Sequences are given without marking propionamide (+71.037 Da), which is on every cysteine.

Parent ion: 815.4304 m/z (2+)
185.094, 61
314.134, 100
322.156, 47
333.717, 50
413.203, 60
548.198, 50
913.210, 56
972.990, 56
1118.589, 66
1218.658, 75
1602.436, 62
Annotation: b2 = 185.094 | b3 = 314.134 | b4 = 413.203 | y9 = 1118.589
Assignment: SPEVVALVLEEMWK - 90%
Cleavages seen: 4 of 13
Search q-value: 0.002
Protein: Tubulin--tyrosine ligase-like protein 12 (Ttll12, Q3UDE2)

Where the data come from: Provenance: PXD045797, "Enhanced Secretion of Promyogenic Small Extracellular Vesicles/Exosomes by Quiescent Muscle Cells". Species of origin: Mus musculus. Sample conditions: strain: C2C12A2 myoblast subclone; material: small extracellular vesicles (exosomes) from culture supernatant; extract: ultracentrifugation exosome pellet, SDS-PAGE in-gel trypsin digest. The digest was prepared with trypsin. MS2 spectra: HCD, acquired on Orbitrap Exploris 240.